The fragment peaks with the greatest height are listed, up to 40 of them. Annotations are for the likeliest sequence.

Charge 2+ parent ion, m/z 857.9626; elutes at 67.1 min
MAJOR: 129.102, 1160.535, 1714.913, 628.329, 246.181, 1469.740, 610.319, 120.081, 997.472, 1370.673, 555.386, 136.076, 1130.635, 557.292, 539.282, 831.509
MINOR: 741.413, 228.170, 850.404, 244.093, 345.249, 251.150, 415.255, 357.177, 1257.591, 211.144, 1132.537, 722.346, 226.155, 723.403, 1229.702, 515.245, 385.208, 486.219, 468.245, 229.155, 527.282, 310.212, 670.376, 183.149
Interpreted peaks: 246.181 = y(2), 345.249 = y(3), 555.386 = y(5), 1130.635 = y(9), 1229.702 = y(10), 244.093 = b(3), 357.177 = b(4), 486.219 = b(5), 722.346 = b(7), 850.404 = b(8), 997.472 = b(9), 1160.535 = b(10), 1257.591 = b(11), 1370.673 = b(12), 1469.740 = b(13), 228.170 = y(2)-H2O, 229.155 = y(2)-NH3, 1132.537 = a(10), 1714.913 = parent, 183.149 = int PL-CO, 211.144 = int PL, 310.212 = int PLV, 120.081 = Imm-F, 136.076 = Imm-Y
Sequence: DAGLEVHQFYPLVKV [near certain]
Monoisotopic mass: 1713.9090 Da
Intensity explained: 62%
Backbone bonds with an ion: 11 of 14
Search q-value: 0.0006
Observed mass: 1713.911 Da
Residues whose order the peaks leave open: D1-G3, K14-V15

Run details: The study's record names Homo sapiens and Human immunodeficiency virus 1. The samples were not digested with a protease. Instrument used: Q Exactive HF.